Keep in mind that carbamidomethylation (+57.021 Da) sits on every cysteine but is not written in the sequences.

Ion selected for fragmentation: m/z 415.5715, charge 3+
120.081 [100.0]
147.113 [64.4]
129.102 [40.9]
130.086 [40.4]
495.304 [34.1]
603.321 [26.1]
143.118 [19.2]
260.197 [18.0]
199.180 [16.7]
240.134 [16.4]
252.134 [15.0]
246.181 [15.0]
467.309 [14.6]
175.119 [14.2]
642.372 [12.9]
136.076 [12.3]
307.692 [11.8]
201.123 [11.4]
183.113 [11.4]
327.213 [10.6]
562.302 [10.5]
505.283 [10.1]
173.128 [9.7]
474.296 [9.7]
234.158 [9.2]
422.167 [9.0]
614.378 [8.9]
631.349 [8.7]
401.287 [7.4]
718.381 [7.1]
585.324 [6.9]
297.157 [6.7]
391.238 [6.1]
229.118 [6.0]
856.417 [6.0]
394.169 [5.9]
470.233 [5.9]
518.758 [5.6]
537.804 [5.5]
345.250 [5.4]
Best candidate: not identified

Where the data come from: The sample was digested using trypsin. Run on Orbitrap Exploris 480, fragmented with HCD.